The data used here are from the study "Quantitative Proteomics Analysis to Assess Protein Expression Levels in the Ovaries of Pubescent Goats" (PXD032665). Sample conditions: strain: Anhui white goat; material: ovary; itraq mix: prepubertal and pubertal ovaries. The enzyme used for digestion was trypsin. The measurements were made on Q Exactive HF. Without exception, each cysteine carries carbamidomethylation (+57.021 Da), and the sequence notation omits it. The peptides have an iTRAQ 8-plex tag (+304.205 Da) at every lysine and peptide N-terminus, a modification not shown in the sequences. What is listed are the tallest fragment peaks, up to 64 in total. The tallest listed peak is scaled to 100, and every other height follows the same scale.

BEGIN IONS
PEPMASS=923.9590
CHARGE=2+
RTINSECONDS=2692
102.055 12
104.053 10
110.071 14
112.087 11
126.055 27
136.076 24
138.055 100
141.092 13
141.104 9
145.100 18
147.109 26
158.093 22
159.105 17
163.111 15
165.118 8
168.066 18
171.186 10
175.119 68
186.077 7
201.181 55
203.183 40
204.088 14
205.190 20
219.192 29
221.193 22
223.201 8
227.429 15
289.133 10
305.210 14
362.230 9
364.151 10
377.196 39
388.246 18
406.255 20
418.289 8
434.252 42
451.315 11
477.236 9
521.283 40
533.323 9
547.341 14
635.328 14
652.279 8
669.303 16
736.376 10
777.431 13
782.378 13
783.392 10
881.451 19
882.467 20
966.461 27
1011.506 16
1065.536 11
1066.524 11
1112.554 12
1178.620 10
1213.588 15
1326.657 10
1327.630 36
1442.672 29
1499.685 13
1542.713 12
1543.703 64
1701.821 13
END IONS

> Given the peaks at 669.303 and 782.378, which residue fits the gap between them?
The interval measures 113.075 and matches leucine or isoleucine (L/I), residue mass 113.084.

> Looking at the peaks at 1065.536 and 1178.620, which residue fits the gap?
It works out to 113.084, which fits leucine or isoleucine (L/I) (residue mass 113.084).

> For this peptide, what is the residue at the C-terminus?
The residue is arginine (R).

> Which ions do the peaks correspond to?
imm E: 102.06
imm M: 104.05
imm R-NH3: 112.09
imm Y: 136.08
y1-NH3: 158.09
y1: 175.12
y2-NH3: 289.13
tag ion: 305.21
internal-YEA: 364.15
y3: 377.20
b1: 406.26
internal-IYEA: 477.24
b2: 521.28
b3: 635.33
y5-NH3: 652.28
y5: 669.30
b4: 736.38
y6: 782.38
y7: 881.45
b6: 966.46
b7: 1065.54
b8: 1178.62
y11: 1326.66

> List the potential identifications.
TDNTTEVIYEAMR - 0.99

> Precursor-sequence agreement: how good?
That is an error of -2.8 ppm, since the calculated m/z is 923.9615.

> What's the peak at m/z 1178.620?
What appears at m/z 1178.620 is b8, namely the first 8 residues (TDNTTEVI), charge 1+.